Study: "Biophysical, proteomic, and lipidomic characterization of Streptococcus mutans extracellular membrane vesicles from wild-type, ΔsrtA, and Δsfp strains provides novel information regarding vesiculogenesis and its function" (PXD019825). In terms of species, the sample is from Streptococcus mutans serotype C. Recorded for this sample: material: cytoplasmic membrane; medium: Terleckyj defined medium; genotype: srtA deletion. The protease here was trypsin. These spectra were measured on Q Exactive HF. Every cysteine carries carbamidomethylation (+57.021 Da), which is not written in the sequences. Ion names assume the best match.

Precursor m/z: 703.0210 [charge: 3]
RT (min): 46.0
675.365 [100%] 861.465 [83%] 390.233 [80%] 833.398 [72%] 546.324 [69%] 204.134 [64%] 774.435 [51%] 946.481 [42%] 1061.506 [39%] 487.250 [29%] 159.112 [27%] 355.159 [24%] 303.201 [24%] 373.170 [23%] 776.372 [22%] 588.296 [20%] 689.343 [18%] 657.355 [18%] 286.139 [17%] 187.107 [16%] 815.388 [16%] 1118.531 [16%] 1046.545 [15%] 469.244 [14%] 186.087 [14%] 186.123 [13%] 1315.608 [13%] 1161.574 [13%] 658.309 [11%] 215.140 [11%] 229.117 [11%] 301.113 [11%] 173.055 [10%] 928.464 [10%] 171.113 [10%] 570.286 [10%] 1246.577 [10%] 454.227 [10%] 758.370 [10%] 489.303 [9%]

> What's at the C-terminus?
Residue: lysine (K).

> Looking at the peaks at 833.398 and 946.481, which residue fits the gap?
Observed difference: 113.083. Matching residue: leucine or isoleucine (L/I). Residue mass: 113.084.

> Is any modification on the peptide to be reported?
No.

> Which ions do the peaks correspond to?
171.113 [GL internal], 173.055 [GD internal], 186.087 [GQ internal], 186.123 [b2], 187.107 [y2-NH3], 204.134 [y2], 229.117 [LD internal], 286.139 [b6-NH3^2], 301.113 [DGQ internal], 303.201 [y3], 373.170 [SGLD internal], 390.233 [y4], 469.244 [b5-H2O], 487.250 [b5], 489.303 [y5], 546.324 [y6], 570.286 [b6-H2O], 588.296 [b6], 657.355 [y7-H2O], 658.309 [b14-H2O^2], 675.365 [y7], 689.343 [b7], 758.370 [b8-H2O], 774.435 [y8], 776.372 [b8], 815.388 [b9-H2O], 833.398 [b9], 861.465 [y9], 928.464 [b10-H2O], 946.481 [b10], 1046.545 [y11], 1061.506 [b11], 1118.531 [b12], 1161.574 [y12], 1246.577 [b13], 1315.608 [b14-H2O]

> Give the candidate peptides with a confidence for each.
KGDSVTTSGLDGQSVEGVSVGK, probability 99%